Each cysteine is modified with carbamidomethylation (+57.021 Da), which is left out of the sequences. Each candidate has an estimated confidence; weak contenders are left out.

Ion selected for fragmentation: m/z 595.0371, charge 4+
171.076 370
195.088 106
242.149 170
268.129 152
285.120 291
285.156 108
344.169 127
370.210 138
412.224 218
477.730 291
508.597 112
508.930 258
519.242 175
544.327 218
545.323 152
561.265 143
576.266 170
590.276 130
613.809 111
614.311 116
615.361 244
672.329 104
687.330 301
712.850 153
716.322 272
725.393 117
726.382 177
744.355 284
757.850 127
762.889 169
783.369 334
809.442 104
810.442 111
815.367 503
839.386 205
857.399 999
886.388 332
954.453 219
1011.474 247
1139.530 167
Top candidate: GDTGAKGEP[Oxidation]GPVGVQGPP[Oxidation]GPAGEEGK
P(correct): 40%
Lower-ranked matches: something unlisted (prob. 60%)
Precursor neutral mass: 2376.119 Da
Interpreted peaks:
| m/z | ion |
|---|---|
| 171.076 | int(P[Oxidation]G) |
| 268.129 | int(P[Oxidation]GP) |
| 285.156 | int(GVQ) |
| 344.169 | y7++ |
| 477.730 | y10++ |
| 519.242 | y5+ |
| 561.265 | b13-H2O++ |
| 590.276 | y6+ |
| 687.330 | y7+ |
| 716.322 | b8+ |
| 744.355 | y8+ |
| 839.386 | y9-H2O+ |
| 857.399 | y9+ |
| 886.388 | b10+ |
| 954.453 | y10+ |
| 1011.474 | y11+ |
| 1139.530 | b13+ |

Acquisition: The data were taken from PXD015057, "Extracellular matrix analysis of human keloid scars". Sample source (organism): Homo sapiens. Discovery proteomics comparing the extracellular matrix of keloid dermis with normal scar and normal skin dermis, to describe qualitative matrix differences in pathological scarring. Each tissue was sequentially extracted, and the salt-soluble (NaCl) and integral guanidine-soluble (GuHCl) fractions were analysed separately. Sample conditions: material: dermis (de-epithelialized skin); extract: 4 M guanidine hydrochloride (integral ECM fraction). The digestion used trypsin. Mass spectrometer: Q Exactive.